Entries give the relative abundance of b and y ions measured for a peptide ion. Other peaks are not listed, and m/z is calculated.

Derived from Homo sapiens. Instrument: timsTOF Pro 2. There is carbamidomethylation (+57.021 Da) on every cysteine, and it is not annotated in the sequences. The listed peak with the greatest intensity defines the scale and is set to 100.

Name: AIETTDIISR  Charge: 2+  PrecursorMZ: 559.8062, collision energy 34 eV
1) 934.484 = 100 (y8)
2) 805.441 = 39 (y7)
3) 704.394 = 48 (y6)
4) 603.346 = 26 (y5)
5) 488.319 = 41 (y4)
6) 375.235 = 43 (y3)
7) 314.171 = 54 (b3)
8) 262.151 = 36 (y2)

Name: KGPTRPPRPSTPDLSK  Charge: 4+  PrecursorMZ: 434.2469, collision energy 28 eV
1) 844.441 = 51 (y8)
2) 747.388 = 52 (y7)
3) 694.376 = 60 (b13²⁺)
4) 660.356 = 58 (y6)
5) 636.862 = 57 (b12²⁺)
6) 597.828 = 48 (y11²⁺)
7) 588.336 = 100 (b11²⁺)
8) 559.309 = 46 (y5)
9) 540.325 = 7 (b5)
10) 347.229 = 46 (y3)
11) 234.145 = 40 (y2)

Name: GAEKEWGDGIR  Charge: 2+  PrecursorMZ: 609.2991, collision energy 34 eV
1) 1089.532 = 40 (y9)
2) 960.490 = 31 (y8)
3) 930.395 = 29 (b9)
4) 873.374 = 10 (b8)
5) 832.395 = 92 (y7)
6) 703.352 = 80 (y6)
7) 701.325 = 31 (b6)
8) 517.273 = 37 (y5)
9) 515.246 = 41 (b5)
10) 460.251 = 5 (y4)
11) 386.203 = 67 (b4)
12) 345.224 = 100 (y3)
13) 258.108 = 25 (b3)

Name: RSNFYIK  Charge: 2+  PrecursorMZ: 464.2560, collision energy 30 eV
1) 781.399 = 28 (b6)
2) 771.404 = 20 (y6)
3) 684.372 = 49 (y5)
4) 668.315 = 100 (b5)
5) 505.252 = 40 (b4)
6) 358.183 = 68 (b3)
7) 260.197 = 30 (y2)

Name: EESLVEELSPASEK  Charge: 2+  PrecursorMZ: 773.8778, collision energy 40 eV
1) 1288.663 = 26 (y12)
2) 1201.631 = 36 (y11)
3) 1088.547 = 24 (y10)
4) 1016.478 = 38 (b9)
5) 989.479 = 89 (y9)
6) 929.446 = 34 (b8)
7) 860.436 = 100 (y8)
8) 816.362 = 29 (b7)
9) 731.393 = 38 (y7)
10) 687.320 = 34 (b6)
11) 618.309 = 55 (y6)
12) 558.277 = 59 (b5)
13) 531.277 = 53 (y5)
14) 459.209 = 43 (b4)
15) 434.225 = 66 (y4)
16) 346.124 = 48 (b3)
17) 276.155 = 53 (y2)
18) 259.092 = 47 (b2)

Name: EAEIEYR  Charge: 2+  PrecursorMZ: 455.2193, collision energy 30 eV
1) 780.389 = 49 (y6)
2) 709.352 = 68 (y5)
3) 580.309 = 61 (y4)
4) 572.256 = 43 (b5)
5) 467.225 = 82 (y3)
6) 338.182 = 100 (y2)
7) 330.130 = 72 (b3)

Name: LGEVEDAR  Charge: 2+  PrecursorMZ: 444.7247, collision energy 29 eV
1) 775.358 = 100 (y7)
2) 718.337 = 24 (y6)
3) 589.294 = 76 (y5)
4) 528.266 = 13 (b5)
5) 490.226 = 28 (y4)
6) 361.183 = 27 (y3)
7) 300.155 = 38 (b3)
8) 246.156 = 63 (y2)

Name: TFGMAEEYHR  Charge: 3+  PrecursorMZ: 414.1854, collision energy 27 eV
1) 992.425 = 62 (y8)
2) 804.363 = 52 (y6)
3) 733.326 = 60 (y5)
4) 637.265 = 66 (b6)
5) 604.284 = 94 (y4)
6) 475.241 = 61 (y3)
7) 402.685 = 100 (y6²⁺)
8) 306.145 = 63 (b3)

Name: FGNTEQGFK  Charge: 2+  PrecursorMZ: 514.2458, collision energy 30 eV
1) 881.379 = 17 (b8)
2) 880.416 = 100 (y8)
3) 823.394 = 35 (y7)
4) 734.310 = 25 (b7)
5) 709.352 = 32 (y6)
6) 608.304 = 28 (y5)
7) 549.230 = 21 (b5)
8) 479.261 = 22 (y4)
9) 420.188 = 3 (b4)
10) 351.203 = 18 (y3)
11) 319.140 = 54 (b3)
12) 294.181 = 18 (y2)

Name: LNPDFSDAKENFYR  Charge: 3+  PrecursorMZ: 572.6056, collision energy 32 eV
1) 1129.527 = 32 (y9)
2) 1042.495 = 57 (y8)
3) 927.468 = 32 (y7)
4) 789.341 = 86 (b7)
5) 744.841 = 75 (y12²⁺)
6) 728.336 = 55 (y5)
7) 696.315 = 78 (y11²⁺)
8) 638.801 = 100 (y10²⁺)
9) 565.267 = 68 (y9²⁺)
10) 485.251 = 65 (y3)
11) 325.187 = 45 (b3)

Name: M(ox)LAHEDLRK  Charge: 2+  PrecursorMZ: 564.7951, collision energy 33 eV
1) 981.548 = 61 (y8)
2) 826.376 = 48 (b7)
3) 797.426 = 64 (y6)
4) 713.292 = 60 (b6)
5) 660.367 = 93 (y5)
6) 531.325 = 77 (y4)
7) 261.127 = 100 (b2)

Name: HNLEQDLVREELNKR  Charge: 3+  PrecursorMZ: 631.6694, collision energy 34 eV
1) 878.471 = 75 (y14²⁺)
2) 859.945 = 45 (b14²⁺)
3) 821.450 = 45 (y13²⁺)
4) 764.908 = 55 (y12²⁺)
5) 737.321 = 34 (b6)
6) 636.357 = 68 (y10²⁺)
7) 622.294 = 6 (b5)
8) 578.844 = 100 (y9²⁺)
9) 530.341 = 6 (y4)
10) 494.236 = 50 (b4)
11) 303.214 = 35 (y2)
12) 252.109 = 36 (b2)

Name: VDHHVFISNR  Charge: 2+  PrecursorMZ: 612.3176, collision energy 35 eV
1) 1124.560 = 42 (y9)
2) 872.474 = 87 (y7)
3) 735.415 = 100 (y6)
4) 735.357 = 65 (b6)
5) 636.346 = 90 (y5)
6) 489.278 = 74 (y4)
7) 489.220 = 64 (b4)
8) 352.162 = 52 (b3)